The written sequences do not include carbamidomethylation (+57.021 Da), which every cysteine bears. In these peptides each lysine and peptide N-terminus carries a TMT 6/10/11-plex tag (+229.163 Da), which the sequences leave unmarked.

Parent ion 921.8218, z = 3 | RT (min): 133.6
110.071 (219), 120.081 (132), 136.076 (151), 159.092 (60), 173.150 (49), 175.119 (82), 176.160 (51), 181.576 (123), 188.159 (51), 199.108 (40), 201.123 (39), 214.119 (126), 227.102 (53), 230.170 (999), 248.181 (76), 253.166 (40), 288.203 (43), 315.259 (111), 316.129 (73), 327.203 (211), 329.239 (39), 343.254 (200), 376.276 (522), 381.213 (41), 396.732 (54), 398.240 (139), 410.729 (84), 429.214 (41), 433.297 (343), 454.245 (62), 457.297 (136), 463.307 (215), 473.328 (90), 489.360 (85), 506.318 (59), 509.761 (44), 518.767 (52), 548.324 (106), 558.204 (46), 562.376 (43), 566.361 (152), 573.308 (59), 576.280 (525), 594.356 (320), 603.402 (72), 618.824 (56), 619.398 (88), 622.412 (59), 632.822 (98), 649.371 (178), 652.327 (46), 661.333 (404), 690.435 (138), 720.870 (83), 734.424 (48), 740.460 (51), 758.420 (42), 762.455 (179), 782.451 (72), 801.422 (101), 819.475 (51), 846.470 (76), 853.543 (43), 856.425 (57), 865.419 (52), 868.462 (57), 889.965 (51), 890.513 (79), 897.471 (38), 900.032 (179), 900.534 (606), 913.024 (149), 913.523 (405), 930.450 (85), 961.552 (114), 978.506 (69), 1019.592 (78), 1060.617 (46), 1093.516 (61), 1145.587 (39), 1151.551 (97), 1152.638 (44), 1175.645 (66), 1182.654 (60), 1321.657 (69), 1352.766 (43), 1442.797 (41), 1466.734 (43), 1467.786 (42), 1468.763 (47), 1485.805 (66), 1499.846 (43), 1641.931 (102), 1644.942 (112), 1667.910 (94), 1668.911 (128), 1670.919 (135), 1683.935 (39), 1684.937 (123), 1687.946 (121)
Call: INHPESEDLGFLYGSILTDGK
Match confidence: 99%
Chemical formula: C119[13C]8H197N27[15N]2O39; Calculated mass: 2762.4533 Da; Share of listed intensity explained: 46%; Cleavages seen: 16 of 20; Protein match: Trans-L-3-hydroxyproline dehydratase (L3hypdh, Q9CXA2); Protein positions: 229-249; Order not shown by the fragments: P4-E5, F11-L12, G14-I16
Fragment ions: {"110.071": "immonium H", "120.081": "immonium F", "136.076": "immonium Y", "230.170": "tag ion", "315.259": "a1", "343.254": "b1", "376.276": "y1", "410.729": "b5^2", "433.297": "y2", "454.245": "b6^2", "457.297": "b2", "509.761": "b7-H2O^2", "518.767": "b7^2", "548.324": "y3", "558.204": "int PESED", "566.361": "a3", "576.280": "b8^2", "594.356": "b3", "632.822": "b9^2", "649.371": "y4", "652.327": "b10-H2O^2", "661.333": "b10^2", "762.455": "y5", "1019.592": "y8", "1151.551": "b8", "1182.654": "y9", "1321.657": "b10", "1442.797": "y11"}

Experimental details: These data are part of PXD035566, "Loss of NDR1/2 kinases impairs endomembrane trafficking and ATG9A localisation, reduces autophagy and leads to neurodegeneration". This one is from Mus musculus. Sample conditions: strain: C57BL/6J background; material: hippocampus; time: postnatal day 20; extract: total proteome (phospho-enrichment flow-through), high-pH reversed-phase fraction; tmt mix: 5 control and 5 Ndr1/2 double knockout hippocampi; fraction: high-pH fraction 4. Proteins were subjected to digestion with trypsin. Instrument used: Orbitrap Eclipse. Fragmentation used: HCD.